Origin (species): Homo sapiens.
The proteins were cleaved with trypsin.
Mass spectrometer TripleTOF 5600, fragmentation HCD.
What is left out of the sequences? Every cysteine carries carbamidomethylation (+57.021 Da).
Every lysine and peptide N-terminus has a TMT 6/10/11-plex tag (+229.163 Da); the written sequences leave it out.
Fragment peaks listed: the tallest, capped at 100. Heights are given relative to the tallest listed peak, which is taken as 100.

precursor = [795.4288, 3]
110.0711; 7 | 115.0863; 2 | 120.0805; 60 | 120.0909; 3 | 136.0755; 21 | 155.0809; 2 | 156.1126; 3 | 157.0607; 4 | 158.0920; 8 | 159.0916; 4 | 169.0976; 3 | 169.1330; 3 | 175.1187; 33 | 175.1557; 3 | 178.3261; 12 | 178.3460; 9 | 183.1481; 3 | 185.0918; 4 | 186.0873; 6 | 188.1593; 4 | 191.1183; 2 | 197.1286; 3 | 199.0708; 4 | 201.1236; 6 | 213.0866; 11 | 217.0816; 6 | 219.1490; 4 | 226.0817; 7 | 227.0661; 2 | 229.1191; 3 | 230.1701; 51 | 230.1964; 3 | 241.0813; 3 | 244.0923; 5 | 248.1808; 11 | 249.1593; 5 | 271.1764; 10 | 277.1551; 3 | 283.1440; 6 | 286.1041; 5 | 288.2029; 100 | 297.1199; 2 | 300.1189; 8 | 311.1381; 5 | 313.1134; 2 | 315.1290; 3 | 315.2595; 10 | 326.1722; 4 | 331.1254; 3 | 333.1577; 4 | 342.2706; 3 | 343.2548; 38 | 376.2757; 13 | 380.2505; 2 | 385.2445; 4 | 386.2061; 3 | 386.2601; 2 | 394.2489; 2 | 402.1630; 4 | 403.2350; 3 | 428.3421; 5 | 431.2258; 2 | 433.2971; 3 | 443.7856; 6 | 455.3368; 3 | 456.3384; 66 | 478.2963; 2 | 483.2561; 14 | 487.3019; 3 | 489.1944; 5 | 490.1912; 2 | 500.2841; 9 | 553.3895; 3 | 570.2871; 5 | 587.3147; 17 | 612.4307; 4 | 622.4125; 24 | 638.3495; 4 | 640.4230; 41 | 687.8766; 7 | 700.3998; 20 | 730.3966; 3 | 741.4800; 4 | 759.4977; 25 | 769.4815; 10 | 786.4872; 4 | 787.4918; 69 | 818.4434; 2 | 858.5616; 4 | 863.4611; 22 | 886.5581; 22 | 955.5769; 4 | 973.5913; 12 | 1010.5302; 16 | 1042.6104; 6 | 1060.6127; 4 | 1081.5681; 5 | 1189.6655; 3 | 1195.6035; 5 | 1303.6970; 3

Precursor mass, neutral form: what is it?
First m/z − 1.00728, then × 3: 2383.265 Da.

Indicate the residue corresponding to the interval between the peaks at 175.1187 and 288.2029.
Gap 113.0842: leucine or isoleucine (L/I), residue mass 113.0841.

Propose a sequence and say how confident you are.
1. LLPSFVSSENAFYLSPDIR (99%)

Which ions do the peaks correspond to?
| m/z | ion |
|---|---|
| 175.12 | y1 +R |
| 288.20 | y2 +I |
| 500.28 | y4 +PD |
| 587.31 | y5 +S |
| 700.40 | y6 +L |
| 863.46 | y7 +Y |
| 1010.53 | y8 +F |
| 1081.57 | y9 +A |
| 1195.60 | y10 +N |
| 343.25 | b1 +L |
| 456.34 | b2 +L |
| 553.39 | b3 +P |
| 640.42 | b4 +S |
| 787.49 | b5 +F |
| 886.56 | b6 +V |
| 973.59 | b7 +S |
| 1189.67 | b9 +SE |
| 158.09 | y1-NH3 |
| 271.18 | y2-NH3 |
| 386.21 | y3-NH3 |
| 483.26 | y4-NH3 |
| 570.29 | y5-NH3 |
| 622.41 | b4-H2O |
| 769.48 | b5-H2O |
| 955.58 | b7-H2O |
| 1042.61 | b8-H2O |
| 315.26 | a1 |
| 428.34 | a2 |
| 612.43 | a4 |
| 759.50 | a5 |
| 858.56 | a6 |
| 185.09 | int. PS |
| 186.09 | int. NA |
| 199.07 | int. SE-H2O |
| 201.12 | int. LS |
| 213.09 | int. PD |
| 217.08 | int. SE |
| 226.08 | int. EN-H2O |
| 229.12 | int. DI |
| 244.09 | int. EN |
| 249.16 | int. YL-CO |
| 277.16 | int. YL |
| 283.14 | int. FY-CO |
| 297.12 | int. ENA-H2O |
| 300.12 | int. SPD |
| 311.14 | int. FY |
| 313.11 | int. SEN-H2O |
| 315.13 | int. ENA |
| 326.17 | int. PDI |
| 331.13 | int. SEN |
| 333.16 | int. NAF |
| 402.16 | int. SENA |
| 431.23 | int. PSFV |
| 120.08 | imm. F |
| 136.08 | imm. Y |
| 230.17 | cleaved tag |

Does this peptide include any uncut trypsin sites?
None.